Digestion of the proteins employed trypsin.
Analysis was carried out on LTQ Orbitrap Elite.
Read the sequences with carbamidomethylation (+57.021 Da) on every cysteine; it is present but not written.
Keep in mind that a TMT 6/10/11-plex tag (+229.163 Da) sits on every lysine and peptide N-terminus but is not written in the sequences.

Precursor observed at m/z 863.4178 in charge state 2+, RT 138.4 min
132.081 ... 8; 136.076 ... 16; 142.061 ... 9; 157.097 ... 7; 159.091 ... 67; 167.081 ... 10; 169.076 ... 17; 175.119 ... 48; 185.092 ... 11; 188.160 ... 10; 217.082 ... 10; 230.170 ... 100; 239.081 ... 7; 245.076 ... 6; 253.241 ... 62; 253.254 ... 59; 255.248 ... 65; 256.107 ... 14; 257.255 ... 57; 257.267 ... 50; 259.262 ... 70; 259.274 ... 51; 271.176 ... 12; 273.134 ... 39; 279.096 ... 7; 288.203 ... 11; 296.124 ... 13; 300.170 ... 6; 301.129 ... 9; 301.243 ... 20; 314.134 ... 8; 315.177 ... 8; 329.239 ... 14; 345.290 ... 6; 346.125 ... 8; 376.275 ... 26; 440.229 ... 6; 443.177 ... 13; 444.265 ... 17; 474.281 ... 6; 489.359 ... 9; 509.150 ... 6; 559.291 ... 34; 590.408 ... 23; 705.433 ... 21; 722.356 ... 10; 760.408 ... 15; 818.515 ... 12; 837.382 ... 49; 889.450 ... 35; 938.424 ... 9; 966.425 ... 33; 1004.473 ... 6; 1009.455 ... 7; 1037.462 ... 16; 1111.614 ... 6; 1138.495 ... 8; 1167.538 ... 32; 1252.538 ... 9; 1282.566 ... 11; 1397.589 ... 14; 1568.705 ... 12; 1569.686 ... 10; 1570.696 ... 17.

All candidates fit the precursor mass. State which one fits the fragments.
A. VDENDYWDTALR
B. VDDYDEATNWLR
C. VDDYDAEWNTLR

Candidate B, VDDYDEATNWLR. Match counts for b and y ions: 6 for A, 18 for B and 13 for C.

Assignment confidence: 0.99
Labelled peaks:
175.119: y1+
288.203: y2+
474.281: y3+
760.408: y6+
889.450: y7+
1004.473: y8+
1167.538: y9+
1282.566: y10+
1397.589: y11+
329.239: b1+
444.265: b2+
559.291: b3+
722.356: b4+
837.382: b5+
966.425: b6+
1037.462: b7+
1138.495: b8+
1252.538: b9+
271.176: y2-NH3+
301.243: a1+
938.424: a6+
509.150: internal DDYD
136.076: imm(Y)
159.091: imm(W)
230.170: cleaved tag